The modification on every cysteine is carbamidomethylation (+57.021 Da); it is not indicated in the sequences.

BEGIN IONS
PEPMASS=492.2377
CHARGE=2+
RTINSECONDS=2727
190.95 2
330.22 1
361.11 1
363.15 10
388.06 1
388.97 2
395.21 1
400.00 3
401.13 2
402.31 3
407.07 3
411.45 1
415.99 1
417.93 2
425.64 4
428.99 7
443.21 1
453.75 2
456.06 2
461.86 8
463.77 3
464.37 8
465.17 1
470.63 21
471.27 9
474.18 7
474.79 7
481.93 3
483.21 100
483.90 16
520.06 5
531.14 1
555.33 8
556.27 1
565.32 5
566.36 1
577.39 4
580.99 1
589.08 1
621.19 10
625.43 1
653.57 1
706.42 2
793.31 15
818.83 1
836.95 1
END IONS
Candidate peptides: {"[Carbamyl]-FSELTSEK": 0.90}
Modifications: carbamylation on the N-terminus
Calculated monoisotopic mass: 982.4607 Da
Error: +0.1 ppm
Share of listed intensity explained: 51%
Backbone bonds with an ion: 4 of 7
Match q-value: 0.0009
Source protein: T-complex protein 1 subunit epsilon (Cct5, P80316)
Species: Mus musculus
Observed mass: 982.461 Da
Annotation: 363.15: y3, 577.39: y5, 793.31: y7, 407.07: b3, 520.06: b4, 621.19: b5, 388.97: b3-H2O, 483.21: p-H2O(2+)

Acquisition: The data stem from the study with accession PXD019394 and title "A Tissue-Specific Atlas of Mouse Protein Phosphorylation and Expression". The sample material stems from Mus musculus. Experimental condition: run type: fraction series; material: testis; extract: phosphopeptides, SCX-IMAC enrichment; fraction: 3. Proteins were cut into peptides with trypsin. Fragmentation was carried out by CID, with LTQ Orbitrap as the instrument. The fragment scans are low resolution (about ±0.5 m/z).